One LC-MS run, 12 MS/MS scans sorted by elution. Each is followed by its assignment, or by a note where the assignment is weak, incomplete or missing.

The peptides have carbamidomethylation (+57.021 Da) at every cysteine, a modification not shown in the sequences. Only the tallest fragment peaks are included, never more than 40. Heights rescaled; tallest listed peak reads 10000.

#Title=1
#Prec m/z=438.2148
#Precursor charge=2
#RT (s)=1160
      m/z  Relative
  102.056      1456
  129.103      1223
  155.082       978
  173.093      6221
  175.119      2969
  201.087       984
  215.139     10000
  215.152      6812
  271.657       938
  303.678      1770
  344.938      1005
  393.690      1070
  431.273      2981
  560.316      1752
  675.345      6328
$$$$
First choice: AEDEKQR [0.85]; else another sequence or form [0.15]
Backbone bonds with an ion: 4 of 6
Fragment annotation:
675.345 y5
173.093 a2
431.273 y3
175.119 y1
560.316 y4
102.056 imm. E
393.690 y6-H2O++
201.087 b2
271.657 y4-H2O++

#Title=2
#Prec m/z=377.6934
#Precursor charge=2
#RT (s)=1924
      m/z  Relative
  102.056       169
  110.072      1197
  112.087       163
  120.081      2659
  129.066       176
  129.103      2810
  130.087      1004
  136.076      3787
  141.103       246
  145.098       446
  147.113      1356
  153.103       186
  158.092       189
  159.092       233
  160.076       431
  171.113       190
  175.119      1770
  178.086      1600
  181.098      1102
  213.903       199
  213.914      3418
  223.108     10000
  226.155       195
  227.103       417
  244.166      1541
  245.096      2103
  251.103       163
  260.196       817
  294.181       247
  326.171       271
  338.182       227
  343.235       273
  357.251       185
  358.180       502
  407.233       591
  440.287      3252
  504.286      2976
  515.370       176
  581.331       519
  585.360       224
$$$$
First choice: no confident match

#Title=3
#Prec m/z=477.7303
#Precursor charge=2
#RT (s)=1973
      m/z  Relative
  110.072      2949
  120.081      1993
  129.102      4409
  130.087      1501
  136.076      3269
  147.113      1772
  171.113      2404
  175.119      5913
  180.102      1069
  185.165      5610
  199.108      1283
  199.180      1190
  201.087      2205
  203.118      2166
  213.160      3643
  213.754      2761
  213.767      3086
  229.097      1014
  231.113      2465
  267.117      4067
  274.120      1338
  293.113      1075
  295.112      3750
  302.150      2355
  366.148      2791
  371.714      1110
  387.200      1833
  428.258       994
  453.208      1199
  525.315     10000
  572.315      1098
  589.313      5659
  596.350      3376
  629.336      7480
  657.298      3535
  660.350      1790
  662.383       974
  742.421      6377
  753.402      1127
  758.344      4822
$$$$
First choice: M[Oxidation]FAPAVM[Oxidation]R [0.90]
Backbone bonds with an ion: 3 of 7
Fragment annotation:
525.315 y5-CH4SO
175.119 y1
589.313 y5
267.117 a2
295.112 b2
596.350 y6-CH4SO
366.148 b3
231.113 b2-CH4SO
302.150 b3-CH4SO
120.081 imm. F
387.200 int(FAPA)
660.350 y6

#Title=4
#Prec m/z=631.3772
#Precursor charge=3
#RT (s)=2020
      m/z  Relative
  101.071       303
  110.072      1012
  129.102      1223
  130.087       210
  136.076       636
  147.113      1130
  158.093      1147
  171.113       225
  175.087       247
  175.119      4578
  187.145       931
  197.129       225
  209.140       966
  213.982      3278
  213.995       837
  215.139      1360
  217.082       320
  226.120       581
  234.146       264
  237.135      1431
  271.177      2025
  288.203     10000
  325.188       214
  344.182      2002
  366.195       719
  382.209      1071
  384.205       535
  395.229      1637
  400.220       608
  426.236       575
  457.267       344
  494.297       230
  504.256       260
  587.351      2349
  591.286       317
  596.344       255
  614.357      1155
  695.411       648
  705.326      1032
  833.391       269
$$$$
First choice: unidentified

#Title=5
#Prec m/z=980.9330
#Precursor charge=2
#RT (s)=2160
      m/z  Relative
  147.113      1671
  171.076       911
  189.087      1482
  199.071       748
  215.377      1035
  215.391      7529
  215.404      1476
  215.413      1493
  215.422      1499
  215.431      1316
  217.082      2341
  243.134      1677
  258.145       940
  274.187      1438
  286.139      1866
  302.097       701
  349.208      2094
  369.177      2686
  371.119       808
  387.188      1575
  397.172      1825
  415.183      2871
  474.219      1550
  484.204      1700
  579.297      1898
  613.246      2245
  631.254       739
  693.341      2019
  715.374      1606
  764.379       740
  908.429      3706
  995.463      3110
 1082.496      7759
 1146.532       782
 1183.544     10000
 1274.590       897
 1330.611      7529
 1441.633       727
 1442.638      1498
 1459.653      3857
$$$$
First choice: no confident match
Part of the spectrum fits: SENGLEFTSSGSANTETTK [z=2] - y1 147.113, b2 217.082, y3 349.208, y5 579.297, y6 693.341, y7 764.379, y9 908.429, y10 995.463, y11 1082.496, y12 1183.544, y13 1330.611, y14 1459.653

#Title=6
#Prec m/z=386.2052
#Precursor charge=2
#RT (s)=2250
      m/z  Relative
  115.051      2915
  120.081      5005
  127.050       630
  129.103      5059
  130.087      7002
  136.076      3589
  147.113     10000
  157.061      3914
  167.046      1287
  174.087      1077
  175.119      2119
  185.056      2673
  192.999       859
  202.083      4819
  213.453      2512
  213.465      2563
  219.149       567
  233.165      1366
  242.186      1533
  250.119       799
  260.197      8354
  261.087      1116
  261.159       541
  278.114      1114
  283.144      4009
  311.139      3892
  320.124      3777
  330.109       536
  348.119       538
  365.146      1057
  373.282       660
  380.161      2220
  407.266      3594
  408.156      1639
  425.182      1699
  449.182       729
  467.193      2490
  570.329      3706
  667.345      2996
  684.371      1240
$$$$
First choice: not identified

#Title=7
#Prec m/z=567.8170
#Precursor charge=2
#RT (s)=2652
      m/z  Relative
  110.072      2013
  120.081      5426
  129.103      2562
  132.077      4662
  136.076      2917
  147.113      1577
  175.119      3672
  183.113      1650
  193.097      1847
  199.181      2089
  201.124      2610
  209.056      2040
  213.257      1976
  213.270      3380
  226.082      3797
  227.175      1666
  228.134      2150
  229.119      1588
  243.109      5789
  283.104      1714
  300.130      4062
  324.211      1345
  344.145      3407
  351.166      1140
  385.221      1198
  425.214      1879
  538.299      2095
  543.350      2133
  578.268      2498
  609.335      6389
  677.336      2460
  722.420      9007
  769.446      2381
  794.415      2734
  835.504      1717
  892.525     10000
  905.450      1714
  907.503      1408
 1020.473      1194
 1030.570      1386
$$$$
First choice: NQGIIALSYR [0.99]
Backbone bonds with an ion: 7 of 9
Fragment annotation:
892.525 y8
722.420 y6
609.335 y5
243.109 b2
300.130 b3
226.082 b2-NH3
175.119 y1
136.076 imm. Y
201.124 int(LS)
538.299 y4
199.181 int(II-CO)
425.214 y3
835.504 y7
283.104 b3-NH3
227.175 int(II)
183.113 int(LS-H2O)

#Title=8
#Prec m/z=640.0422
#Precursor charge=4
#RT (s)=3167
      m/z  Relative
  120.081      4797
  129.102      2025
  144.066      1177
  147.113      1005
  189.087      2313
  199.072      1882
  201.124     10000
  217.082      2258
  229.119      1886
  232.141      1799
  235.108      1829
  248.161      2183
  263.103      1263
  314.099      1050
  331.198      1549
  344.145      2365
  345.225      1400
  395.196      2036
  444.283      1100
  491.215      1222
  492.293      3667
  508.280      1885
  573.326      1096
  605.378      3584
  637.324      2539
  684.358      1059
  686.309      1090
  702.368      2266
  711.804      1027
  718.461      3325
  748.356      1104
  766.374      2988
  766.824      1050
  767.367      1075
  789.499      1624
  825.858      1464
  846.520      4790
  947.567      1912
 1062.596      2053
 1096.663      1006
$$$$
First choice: DIDFLKEEEHDCFLEEIM[Oxidation]TK [0.99]
Backbone bonds with an ion: 10 of 19
Fragment annotation:
201.124 a2
120.081 imm. F
766.374 y6
637.324 y5
344.145 b3
702.368 y6-CH4SO
248.161 y2
395.196 y3
129.102 y1-H2O
229.119 b2
508.280 y4
235.108 int(DF-CO)
331.198 y3-CH4SO
263.103 int(DF)
491.215 b4
748.356 y6-H2O
444.283 y4-CH4SO
573.326 y5-CH4SO
686.309 b11++
147.113 y1

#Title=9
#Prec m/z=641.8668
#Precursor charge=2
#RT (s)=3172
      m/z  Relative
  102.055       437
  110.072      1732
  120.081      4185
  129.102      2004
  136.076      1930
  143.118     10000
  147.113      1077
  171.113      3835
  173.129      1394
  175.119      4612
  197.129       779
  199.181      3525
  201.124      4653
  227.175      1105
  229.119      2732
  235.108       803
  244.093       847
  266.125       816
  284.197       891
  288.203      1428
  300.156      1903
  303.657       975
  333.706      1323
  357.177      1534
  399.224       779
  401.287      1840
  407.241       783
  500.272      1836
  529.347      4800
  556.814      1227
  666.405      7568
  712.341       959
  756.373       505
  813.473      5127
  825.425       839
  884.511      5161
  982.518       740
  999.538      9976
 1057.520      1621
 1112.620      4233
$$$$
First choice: GIIDAFHQIIR [0.99]
Backbone bonds with an ion: 9 of 10
Fragment annotation:
143.118 a2
999.538 y8
666.405 y5
884.511 y7
813.473 y6
529.347 y4
201.124 int(ID-CO)
175.119 y1
1112.620 y9
120.081 imm. F
171.113 b2
199.181 int(II-CO)
229.119 int(ID)
300.156 int(IDA)
401.287 y3
500.272 y8++
110.072 imm. H
288.203 y2
333.706 y5++
556.814 y9++
227.175 int(II)
284.197 b3
266.125 int(HQ)
407.241 y6++
399.224 b4
982.518 y8-NH3

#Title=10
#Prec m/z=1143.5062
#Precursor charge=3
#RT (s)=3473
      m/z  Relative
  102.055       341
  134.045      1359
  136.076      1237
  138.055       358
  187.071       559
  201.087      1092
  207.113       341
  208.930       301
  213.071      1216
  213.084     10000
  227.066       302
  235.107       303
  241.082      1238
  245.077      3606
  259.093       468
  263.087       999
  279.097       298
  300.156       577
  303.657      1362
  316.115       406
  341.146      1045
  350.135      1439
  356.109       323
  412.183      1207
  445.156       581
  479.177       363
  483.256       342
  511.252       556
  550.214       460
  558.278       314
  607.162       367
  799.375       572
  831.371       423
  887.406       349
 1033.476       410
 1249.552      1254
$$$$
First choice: unidentified

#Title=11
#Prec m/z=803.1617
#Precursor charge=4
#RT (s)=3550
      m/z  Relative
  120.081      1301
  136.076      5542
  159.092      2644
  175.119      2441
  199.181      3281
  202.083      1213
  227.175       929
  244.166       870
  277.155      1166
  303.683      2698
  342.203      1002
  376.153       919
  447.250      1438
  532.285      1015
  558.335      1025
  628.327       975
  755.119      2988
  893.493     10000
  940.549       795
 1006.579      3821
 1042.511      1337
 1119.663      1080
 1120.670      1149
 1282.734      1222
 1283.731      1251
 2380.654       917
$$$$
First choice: GRGPLM[Oxidation]VNSNYYAM[Oxidation]DLLYILPTHIQAAR [0.90]
Backbone bonds with an ion: 8 of 27
Fragment annotation:
893.493 y8
136.076 imm. Y
1006.579 y9
199.181 int(LL-CO)
175.119 y1
447.250 y8++
1042.511 b10
1283.731 y11 13C
1282.734 y11
202.083 int(NS)
277.155 int(LY)
1120.670 y10 13C
1119.663 y10
558.335 y5
342.203 int(DLL)
628.327 b6
227.175 int(LL)
376.153 int(M[Oxidation]DL)

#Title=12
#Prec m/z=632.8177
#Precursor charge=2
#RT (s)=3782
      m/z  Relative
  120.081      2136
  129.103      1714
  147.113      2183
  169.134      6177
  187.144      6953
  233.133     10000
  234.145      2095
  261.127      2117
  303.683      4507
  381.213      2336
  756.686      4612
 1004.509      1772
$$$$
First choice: M[Oxidation]LDFFTIFSK [0.90]
Backbone bonds with an ion: 4 of 9
Fragment annotation:
233.133 a2
381.213 y3
147.113 y1
120.081 imm. F
261.127 b2
234.145 y2
1004.509 y8
129.103 y1-H2O

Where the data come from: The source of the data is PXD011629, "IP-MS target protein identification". Monoclonal antibodies were used to immunoprecipitate their target proteins from cell culture extracts, maize or zebrafish tissue lysates. The specific bands, identified by comparison with a negative antibody control on SDS-PAGE and Western blot, were excised and analysed by LC-MS/MS to identify the antigen. Antibody cross-linked to CNBr-activated Sepharose 4B, pull-down from membrane or nuclear extracts; target band excised from Coomassie-stained SDS-PAGE, in-gel digested; LC-MS/MS on Q Exactive or LTQ Orbitrap Velos. Recorded for this sample: material: SDS-PAGE gel band of immunoprecipitate; treatment: immunoprecipitation with monoclonal antibody; extract: antibody pull-down, in-gel digest. Proteins were proteolysed with trypsin. The technique used to fragment the peptides was HCD.